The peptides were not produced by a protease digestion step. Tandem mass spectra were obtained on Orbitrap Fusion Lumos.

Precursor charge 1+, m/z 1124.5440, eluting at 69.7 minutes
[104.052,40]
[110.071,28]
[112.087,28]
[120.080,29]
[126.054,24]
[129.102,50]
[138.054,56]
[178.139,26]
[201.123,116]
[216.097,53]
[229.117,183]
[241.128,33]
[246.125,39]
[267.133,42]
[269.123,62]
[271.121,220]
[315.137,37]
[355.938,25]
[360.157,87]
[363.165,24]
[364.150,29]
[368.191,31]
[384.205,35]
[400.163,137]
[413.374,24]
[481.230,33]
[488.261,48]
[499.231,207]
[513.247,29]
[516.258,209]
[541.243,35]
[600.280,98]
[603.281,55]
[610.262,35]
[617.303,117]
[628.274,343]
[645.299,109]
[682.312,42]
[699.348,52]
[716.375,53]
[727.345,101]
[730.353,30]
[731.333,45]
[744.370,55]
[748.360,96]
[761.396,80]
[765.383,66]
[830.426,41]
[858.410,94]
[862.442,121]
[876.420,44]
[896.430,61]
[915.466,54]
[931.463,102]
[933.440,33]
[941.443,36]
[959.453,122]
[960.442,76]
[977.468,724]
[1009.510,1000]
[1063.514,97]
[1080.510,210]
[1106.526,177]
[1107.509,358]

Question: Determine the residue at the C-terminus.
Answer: Phenylalanine (F).

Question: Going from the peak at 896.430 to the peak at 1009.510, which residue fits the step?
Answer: The peaks are 113.080 apart, matching leucine or isoleucine (L/I) with residue mass 113.084.

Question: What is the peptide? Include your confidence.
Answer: {"DLMREVNTF": 0.99}

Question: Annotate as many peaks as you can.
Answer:
1009.510 y8
1107.509 parent-NH3
628.274 b5-NH3
516.258 b4
499.231 b4-NH3
229.117 b2
1106.526 parent-H2O
959.453 b8
617.303 a5
201.123 a2
645.299 b5
931.463 a8
727.345 b6-NH3
748.360 y6-NH3
858.410 b7
360.157 b3
765.383 y6
896.430 y7
744.370 b6
216.097 internal NT
716.375 a6
488.261 a4
267.133 y2
104.052 imm(M)
941.443 b8-H2O
120.080 imm(F)
112.087 imm(R-NH3)
363.165 y3-H2O